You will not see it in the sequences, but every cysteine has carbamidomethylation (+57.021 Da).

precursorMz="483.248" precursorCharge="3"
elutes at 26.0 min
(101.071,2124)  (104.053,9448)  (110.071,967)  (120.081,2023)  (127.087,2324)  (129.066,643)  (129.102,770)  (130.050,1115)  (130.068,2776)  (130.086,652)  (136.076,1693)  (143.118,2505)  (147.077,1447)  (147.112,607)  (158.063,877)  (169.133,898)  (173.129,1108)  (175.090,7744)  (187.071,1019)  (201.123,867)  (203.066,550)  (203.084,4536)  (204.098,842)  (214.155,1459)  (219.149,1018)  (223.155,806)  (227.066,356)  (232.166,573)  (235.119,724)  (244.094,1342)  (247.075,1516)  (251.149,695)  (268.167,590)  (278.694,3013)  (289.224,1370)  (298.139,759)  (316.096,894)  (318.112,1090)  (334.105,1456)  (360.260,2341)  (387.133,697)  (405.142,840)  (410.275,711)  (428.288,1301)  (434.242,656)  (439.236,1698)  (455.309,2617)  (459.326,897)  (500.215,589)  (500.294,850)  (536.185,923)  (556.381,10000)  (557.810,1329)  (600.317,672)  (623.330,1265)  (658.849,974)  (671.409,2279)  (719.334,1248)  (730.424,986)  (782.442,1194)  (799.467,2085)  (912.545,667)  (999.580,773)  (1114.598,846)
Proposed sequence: MAMDSLQDPVAK(me)K
Conf.: good, 90%
Modified residues: methylation on K12
Monoisotopic mass: 1446.7211 Da
Share of listed intensity explained: 67%
Bond coverage: 12 of 12
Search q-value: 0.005
Order taken from the database: none
Explained peaks: y1 (147.112), y2 (289.224), y3 (360.260), y4 (459.326), y5 (556.381), y5++ (278.694), y6 (671.409), y7 (799.467), y8 (912.545), y9 (999.580), y9++ (500.294), y10 (1114.598), y10++ (557.810), y11++ (623.330), y12++ (658.849), b2 (203.084), b5 (536.185), y1-H2O (129.102), y1-NH3 (130.086), y7-NH3 (782.442), a2 (175.090), internal SL-CO (173.129), internal SL (201.123), internal DS (203.066), internal AK(me) (214.155), internal QD (244.094), internal MD (247.075), internal PVA (268.167), internal MDS-H2O (316.096), internal AMD (318.112), internal MDS (334.105), internal AMDS (405.142), internal PVAK(me) (410.275), Imm-Q (101.071), Imm-M (104.053)

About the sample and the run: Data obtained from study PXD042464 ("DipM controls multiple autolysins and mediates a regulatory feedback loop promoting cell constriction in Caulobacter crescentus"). The origin of the sample is Caulobacter vibrioides. Conditions of this sample: strain: NA1000 derivative; material: cells; extract: anti-FLAG co-immunoprecipitation after formaldehyde crosslinking. The sample was digested using trypsin. Note that the data were acquired on Q Exactive Plus with HCD fragmentation.